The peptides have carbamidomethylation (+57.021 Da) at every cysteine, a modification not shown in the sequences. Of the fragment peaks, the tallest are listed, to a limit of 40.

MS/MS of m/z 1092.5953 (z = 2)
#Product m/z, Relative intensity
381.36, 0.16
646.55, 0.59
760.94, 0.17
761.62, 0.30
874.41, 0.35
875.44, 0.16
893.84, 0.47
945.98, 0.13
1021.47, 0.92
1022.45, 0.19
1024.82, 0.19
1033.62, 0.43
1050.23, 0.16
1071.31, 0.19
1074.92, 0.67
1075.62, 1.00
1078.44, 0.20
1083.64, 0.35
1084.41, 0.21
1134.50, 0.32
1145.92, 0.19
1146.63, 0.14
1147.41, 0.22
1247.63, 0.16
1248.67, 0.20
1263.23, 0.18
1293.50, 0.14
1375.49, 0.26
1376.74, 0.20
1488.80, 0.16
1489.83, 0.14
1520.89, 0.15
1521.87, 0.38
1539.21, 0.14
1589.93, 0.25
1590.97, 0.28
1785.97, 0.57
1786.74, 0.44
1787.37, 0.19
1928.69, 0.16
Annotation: y6 (646.55), y7 (761.62), y8 (874.41), y9 (1021.47), y10 (1134.50), y11 (1247.63), y12 (1375.49), y13 (1488.80), y14 (1589.93), y16 (1785.97), y16^2 (893.84), b10-NH3 (1033.62), b11-NH3 (1146.63), b12-NH3 (1293.50), b14-H2O (1520.89), b14-NH3 (1521.87), precursor-H2O^2 (1083.64), y8 M+1 (875.44), y9 M+1 (1022.45), y13 M+1 (1489.83), y14 M+1 (1590.97)
Top hit: QQAAPVTLQLLFLDGEEALK (secure)
Mods: none
Chemical formula: C99H162N24O31
Cleavages seen: 10 of 19
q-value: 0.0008
Protein: Glutaminyl-peptide cyclotransferase-like protein (Qpctl, Q8BH73)
Species: Mus musculus
Order not shown by the fragments: Q1-A4, P5-V6, G15-K20

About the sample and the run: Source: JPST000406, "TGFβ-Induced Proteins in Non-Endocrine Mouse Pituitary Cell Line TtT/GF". Sample source (organism): Mus musculus. Sample conditions: strain: TtT/GF; material: cultured cells; silac mix: vehicle (light) and TGFβ (heavy); fraction: fraction 3. Protease: trypsin. Instrument: LTQ Orbitrap. Fragment masses are of low resolution, good to about 0.5 m/z.